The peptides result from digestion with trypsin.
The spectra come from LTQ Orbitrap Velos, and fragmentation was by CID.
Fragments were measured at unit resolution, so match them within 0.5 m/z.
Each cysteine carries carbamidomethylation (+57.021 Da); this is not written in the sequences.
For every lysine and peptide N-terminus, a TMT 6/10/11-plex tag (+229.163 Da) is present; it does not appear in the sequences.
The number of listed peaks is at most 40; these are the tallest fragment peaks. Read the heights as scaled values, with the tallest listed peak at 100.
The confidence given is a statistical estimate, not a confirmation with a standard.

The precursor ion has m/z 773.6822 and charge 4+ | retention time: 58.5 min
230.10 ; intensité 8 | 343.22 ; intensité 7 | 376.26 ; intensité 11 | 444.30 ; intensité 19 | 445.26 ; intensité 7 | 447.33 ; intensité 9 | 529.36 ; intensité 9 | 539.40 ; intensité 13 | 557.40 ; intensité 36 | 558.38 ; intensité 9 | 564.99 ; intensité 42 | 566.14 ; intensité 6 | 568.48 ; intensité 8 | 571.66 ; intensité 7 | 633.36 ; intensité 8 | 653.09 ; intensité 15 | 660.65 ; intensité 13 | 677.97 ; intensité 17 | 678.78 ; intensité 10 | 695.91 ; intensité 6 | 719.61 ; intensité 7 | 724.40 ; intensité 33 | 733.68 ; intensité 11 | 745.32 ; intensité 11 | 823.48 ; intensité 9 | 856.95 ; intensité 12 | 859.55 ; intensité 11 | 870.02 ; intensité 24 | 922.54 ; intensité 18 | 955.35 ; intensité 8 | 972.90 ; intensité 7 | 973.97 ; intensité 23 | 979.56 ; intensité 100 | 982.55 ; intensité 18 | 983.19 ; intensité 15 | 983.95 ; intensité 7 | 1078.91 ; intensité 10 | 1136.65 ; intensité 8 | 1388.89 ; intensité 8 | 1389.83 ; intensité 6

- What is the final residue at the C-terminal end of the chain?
  K, lysine.

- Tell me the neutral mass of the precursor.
  Mass (neutral) 3090.700 Da, computed as (m/z − 1.00728) × 4.

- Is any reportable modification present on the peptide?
  No modification to report.

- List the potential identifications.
  #1 TNNTYLAELMKPELRPEGEAK [0.99]

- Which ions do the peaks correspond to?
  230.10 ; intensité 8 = n/a | 343.22 ; intensité 7 = n/a | 376.26 ; intensité 11 = y1 | 444.30 ; intensité 19 = n/a | 445.26 ; intensité 7 = n/a | 447.33 ; intensité 9 = y2 | 529.36 ; intensité 9 = n/a | 539.40 ; intensité 13 = n/a | 557.40 ; intensité 36 = n/a | 558.38 ; intensité 9 = n/a | 564.99 ; intensité 42 = y8^2 | 566.14 ; intensité 6 = n/a | 568.48 ; intensité 8 = n/a | 571.66 ; intensité 7 = y11^3 | 633.36 ; intensité 8 = y4 | 653.09 ; intensité 15 = y13^3 | 660.65 ; intensité 13 = n/a | 677.97 ; intensité 17 = y10^2 | 678.78 ; intensité 10 = n/a | 695.91 ; intensité 6 = y14^3 | 719.61 ; intensité 7 = y15^3 | 724.40 ; intensité 33 = n/a | 733.68 ; intensité 11 = n/a | 745.32 ; intensité 11 = b15^3 or y5-17 | 823.48 ; intensité 9 = b5 | 856.95 ; intensité 12 = y11^2 | 859.55 ; intensité 11 = y6 | 870.02 ; intensité 24 = n/a | 922.54 ; intensité 18 = n/a | 955.35 ; intensité 8 = n/a | 972.90 ; intensité 7 = n/a | 973.97 ; intensité 23 = n/a | 979.56 ; intensité 100 = a7 | 982.55 ; intensité 18 = b13^2 | 983.19 ; intensité 15 = n/a | 983.95 ; intensité 7 = n/a | 1078.91 ; intensité 10 = y15^2 | 1136.65 ; intensité 8 = b8 | 1388.89 ; intensité 8 = n/a | 1389.83 ; intensité 6 = n/a